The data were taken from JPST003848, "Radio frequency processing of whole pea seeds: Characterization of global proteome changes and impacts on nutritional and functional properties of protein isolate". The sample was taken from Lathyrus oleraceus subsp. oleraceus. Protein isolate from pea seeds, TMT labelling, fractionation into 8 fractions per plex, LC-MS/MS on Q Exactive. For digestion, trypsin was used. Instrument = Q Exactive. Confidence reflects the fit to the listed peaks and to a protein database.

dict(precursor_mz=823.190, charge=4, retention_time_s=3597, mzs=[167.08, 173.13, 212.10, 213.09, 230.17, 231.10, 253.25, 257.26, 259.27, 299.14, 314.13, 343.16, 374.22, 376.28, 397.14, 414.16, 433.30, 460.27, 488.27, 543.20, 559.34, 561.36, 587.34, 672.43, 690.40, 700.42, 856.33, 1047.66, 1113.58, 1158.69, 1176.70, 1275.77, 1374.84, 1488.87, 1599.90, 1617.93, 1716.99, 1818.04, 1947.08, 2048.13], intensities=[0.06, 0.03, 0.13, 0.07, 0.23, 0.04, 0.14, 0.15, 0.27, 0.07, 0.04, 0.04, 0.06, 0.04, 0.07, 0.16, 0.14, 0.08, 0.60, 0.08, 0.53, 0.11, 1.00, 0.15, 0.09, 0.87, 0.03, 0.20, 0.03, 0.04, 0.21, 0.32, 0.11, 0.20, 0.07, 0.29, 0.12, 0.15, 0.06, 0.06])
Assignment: [+229.1629]-GSNVIPNSDETETVENVVEK[+229.1629]EQGK[+229.1629] [secure]
Mods: a TMT 6/10/11-plex tag on the N-terminus, a TMT 6/10/11-plex tag on K20 and a TMT 6/10/11-plex tag on K24
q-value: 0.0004
Protein's organism: Pisum sativum
Order taken from the database: G1-S2, P6-D9
Marked peaks:
- int(PN), 212.10
- int(ET-H2O), 213.09
- tag ion, 230.17
- int(ET), 231.10
- int(PNS), 299.14
- int(VEN), 343.16
- b2, 374.22
- y1, 376.28
- int(PNSD), 414.16
- y2, 433.30
- a3, 460.27
- b3, 488.27
- int(PNSDE), 543.20
- a4, 559.34
- y3, 561.36
- b4, 587.34
- a5, 672.43
- y4, 690.40
- b5, 700.42
- y5, 1047.66
- b9, 1113.58
- y6-H2O, 1158.69
- y6, 1176.70
- y7, 1275.77
- y8, 1374.84
- y9, 1488.87
- y10-H2O, 1599.90
- y10, 1617.93
- y11, 1716.99
- y12, 1818.04
- y13, 1947.08
- y14, 2048.13